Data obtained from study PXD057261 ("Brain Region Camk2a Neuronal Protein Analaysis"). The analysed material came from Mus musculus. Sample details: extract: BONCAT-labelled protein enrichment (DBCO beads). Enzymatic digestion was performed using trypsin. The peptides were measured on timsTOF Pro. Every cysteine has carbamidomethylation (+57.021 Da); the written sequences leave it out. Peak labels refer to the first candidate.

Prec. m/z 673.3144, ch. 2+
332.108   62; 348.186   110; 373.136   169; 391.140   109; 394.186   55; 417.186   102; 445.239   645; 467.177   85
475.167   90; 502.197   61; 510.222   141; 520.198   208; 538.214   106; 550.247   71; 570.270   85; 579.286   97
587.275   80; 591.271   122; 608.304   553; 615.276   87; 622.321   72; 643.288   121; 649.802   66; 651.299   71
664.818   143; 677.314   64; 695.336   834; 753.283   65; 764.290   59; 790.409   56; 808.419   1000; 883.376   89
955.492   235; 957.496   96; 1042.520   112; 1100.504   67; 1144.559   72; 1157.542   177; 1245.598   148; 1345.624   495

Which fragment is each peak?
348.186 y3 +SNK; 445.239 y4 +P; 608.304 y5 +Y; 695.336 y6 +S; 808.419 y7 +L; 955.492 y8 +F; 1042.520 y9 +S; 1157.542 y10 +D; 391.140 b4; 538.214 b5 +F; 651.299 b6 +L; 591.271 y5-NH3; 790.409 y7-H2O; 570.270 y10-H2O++; 373.136 b4-H2O; 520.198 b5-H2O; 883.376 b8-H2O; 510.222 a5; 1345.624 p

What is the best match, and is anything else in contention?
TSDSFLSYPSNK (0.99)

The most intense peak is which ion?
m/z 808.419 is identified as y7, representing the last 7 residues (LSYPSNK), charge 1+.

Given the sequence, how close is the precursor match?
Error -4.1 ppm vs. calculated m/z 673.3172.

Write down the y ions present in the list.
y3, y4, y5, y6, y7, y8, y9 and y10.